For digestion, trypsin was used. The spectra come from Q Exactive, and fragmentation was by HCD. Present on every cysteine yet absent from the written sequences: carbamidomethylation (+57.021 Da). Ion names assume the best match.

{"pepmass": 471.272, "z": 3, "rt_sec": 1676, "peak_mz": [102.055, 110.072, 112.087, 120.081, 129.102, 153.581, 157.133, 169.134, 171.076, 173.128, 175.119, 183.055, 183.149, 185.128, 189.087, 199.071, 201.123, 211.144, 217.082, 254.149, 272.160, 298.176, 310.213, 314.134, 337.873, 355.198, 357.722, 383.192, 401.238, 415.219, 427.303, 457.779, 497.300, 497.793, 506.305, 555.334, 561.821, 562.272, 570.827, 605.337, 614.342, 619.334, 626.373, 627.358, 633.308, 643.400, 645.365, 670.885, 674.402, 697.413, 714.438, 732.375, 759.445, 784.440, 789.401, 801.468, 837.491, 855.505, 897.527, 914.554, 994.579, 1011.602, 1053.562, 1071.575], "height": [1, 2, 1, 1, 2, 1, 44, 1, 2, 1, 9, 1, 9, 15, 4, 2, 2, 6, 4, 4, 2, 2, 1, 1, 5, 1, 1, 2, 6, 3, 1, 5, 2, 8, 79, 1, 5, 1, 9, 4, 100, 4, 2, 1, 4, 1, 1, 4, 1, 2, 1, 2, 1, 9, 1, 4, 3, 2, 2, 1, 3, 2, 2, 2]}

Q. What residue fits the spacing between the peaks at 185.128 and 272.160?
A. Delta = 87.032; match: serine (S) (residue mass 87.032).

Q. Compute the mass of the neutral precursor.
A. The calculation (m/z − 1.00728) × 3 returns 1410.794 Da.

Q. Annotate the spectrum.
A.
102.055,imm(E)
112.087,imm(R-NH3)
157.133,a2
173.128,int(LS-CO)
175.119,y1
183.149,int(PL-CO)
185.128,b2
189.087,int(SE-CO)
199.071,int(SE-H2O)
201.123,int(LS)
211.144,int(PL)
217.082,int(SE)
254.149,b3-H2O
272.160,b3
298.176,int(PLS)
314.134,int(SEP)
357.722,y6 2+
383.192,b4-H2O
401.238,y7 2+
457.779,y8 2+
497.300,y9-H2O 2+
497.793,y9-NH3 2+
506.305,y9 2+
555.334,y4-NH3
561.821,y10-H2O 2+
570.827,y10 2+
605.337,y11-H2O 2+
614.342,y11 2+
626.373,y5-NH3
643.400,y5
670.885,y12 2+
697.413,y6-NH3
714.438,y6
784.440,y7-NH3
801.468,y7
897.527,y8-NH3
914.554,y8
994.579,y9-NH3
1011.602,y9

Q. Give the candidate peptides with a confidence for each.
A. ALSEPLSAAQLRR
Confidence: very strong, 99%

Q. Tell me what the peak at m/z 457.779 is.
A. m/z 457.779 corresponds to y8 2+, i.e. the last 8 residues (LSAAQLRR), charge 2+.

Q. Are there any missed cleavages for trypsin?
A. 1, namely after R12.

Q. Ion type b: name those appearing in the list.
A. b2 and b3.

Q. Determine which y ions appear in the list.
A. y1, y5, y6, y7, y8, y9, y10, y11 and y12.